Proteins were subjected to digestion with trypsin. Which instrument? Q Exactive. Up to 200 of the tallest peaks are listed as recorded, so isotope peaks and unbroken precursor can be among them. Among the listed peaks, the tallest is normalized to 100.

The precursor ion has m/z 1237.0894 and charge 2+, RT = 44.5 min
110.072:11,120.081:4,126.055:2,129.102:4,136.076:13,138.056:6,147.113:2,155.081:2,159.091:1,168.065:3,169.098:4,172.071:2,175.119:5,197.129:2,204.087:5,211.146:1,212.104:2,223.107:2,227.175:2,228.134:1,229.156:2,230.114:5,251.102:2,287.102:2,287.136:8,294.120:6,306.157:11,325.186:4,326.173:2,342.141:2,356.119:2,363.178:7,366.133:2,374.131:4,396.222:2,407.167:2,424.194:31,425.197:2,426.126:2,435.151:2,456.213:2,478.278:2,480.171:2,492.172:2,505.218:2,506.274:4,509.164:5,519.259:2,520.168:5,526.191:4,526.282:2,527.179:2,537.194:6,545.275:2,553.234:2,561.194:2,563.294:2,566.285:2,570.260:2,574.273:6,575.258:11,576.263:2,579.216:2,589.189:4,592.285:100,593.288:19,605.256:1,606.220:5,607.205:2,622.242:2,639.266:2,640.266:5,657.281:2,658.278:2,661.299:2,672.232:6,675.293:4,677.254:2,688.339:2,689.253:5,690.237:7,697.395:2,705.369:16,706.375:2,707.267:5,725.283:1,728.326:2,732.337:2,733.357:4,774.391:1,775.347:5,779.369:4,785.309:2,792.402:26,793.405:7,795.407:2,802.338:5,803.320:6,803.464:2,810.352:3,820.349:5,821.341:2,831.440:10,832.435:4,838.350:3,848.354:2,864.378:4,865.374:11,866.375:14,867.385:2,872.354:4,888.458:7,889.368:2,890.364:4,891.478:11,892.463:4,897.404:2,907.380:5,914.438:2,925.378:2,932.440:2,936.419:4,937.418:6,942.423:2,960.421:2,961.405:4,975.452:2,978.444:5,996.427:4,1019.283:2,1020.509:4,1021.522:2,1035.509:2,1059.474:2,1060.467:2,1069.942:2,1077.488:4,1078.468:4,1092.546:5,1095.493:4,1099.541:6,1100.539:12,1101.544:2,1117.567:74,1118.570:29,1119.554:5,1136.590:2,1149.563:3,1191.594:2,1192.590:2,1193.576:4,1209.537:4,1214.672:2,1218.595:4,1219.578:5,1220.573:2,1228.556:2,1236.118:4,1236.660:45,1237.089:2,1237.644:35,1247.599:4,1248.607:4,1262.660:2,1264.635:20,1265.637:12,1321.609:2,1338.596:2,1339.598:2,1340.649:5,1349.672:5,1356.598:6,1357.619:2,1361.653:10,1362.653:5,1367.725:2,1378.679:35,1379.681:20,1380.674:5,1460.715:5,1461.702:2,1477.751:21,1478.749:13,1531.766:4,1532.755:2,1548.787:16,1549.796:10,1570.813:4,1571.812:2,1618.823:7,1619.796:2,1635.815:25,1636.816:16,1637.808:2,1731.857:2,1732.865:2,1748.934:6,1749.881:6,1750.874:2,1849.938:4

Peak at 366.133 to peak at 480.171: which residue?
Subtraction gives 114.038, which matches the residue mass of asparagine (N) (114.043).

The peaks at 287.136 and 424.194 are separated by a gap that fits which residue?
The step is 137.058; histidine (H) has residue mass 137.059 and matches it.

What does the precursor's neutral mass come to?
The expression (m/z − 1.00728) × 2 evaluates to 2472.164 Da.

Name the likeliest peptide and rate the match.
YSDNGSTLSAVNFPEVSLPAHGPN - very high

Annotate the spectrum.
110.072: Imm-H | 120.081: Imm-F | 136.076: Imm-Y | 155.081: int(GP) | 169.098: int(PA) | 172.071: int(NG) | 211.146: int(LP) | 212.104: y2-H2O | 223.107: a2 | 230.114: y2 | 251.102: b2 | 287.136: y3 | 306.157: int(PAH) | 326.173: int(PEV) | 363.178: int(PAHG) | 366.133: b3 | 374.131: int(SDNG) | 407.167: y4-NH3 | 424.194: y4 | 425.197: y4 isotope | 480.171: b4 | 520.168: b5-NH3 | 537.194: b5 | 575.258: y6-NH3 | 576.263: y6-NH3 isotope | 592.285: y6 | 593.288: y6 isotope | 606.220: b6-H2O | 607.205: b6-NH3 | 688.339: y7-NH3 | 705.369: y7 | 706.375: y7 isotope | 707.267: b7-H2O | 725.283: b7 | 774.391: y8-H2O | 792.402: y8 | 793.405: y8 isotope | 820.349: b8-H2O | 821.341: b8-NH3 | 838.350: b8 | 891.478: y9 | 907.380: b9-H2O | 996.427: b10 | 1020.509: y10 | 1077.488: b11-H2O | 1078.468: b11-NH3 | 1095.493: b11 | 1099.541: y11-H2O | 1100.539: y11-NH3 | 1101.544: y11-NH3 isotope | 1117.567: y11 | 1118.570: y11 isotope | 1209.537: b12 | 1237.089: parent^2 | 1247.599: y12-NH3 | 1248.607: y12-NH3 isotope | 1264.635: y12 | 1265.637: y12 isotope | 1338.596: b13-H2O | 1339.598: b13-NH3 | 1356.598: b13 | 1361.653: y13-NH3 | 1362.653: y13-NH3 isotope | 1378.679: y13 | 1379.681: y13 isotope | 1380.674: y13 2nd isotope | 1460.715: y14-NH3 | 1477.751: y14 | 1478.749: y14 isotope | 1531.766: y15-NH3 | 1548.787: y15 | 1549.796: y15 isotope | 1635.815: y16 | 1636.816: y16 isotope | 1637.808: y16 2nd isotope | 1731.857: y17-NH3 | 1732.865: y17-NH3 isotope | 1849.938: y18

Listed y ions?
y2, y3, y4, y6, y7, y8, y9, y10, y11, y12, y13, y14, y15, y16 and y18.

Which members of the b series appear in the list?
b2, b3, b4, b5, b7, b8, b10, b11, b12 and b13.

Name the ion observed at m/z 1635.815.
The ion y16 accounts for m/z 1635.815: the last 16 residues (SAVNFPEVSLPAHGPN), charge 1+.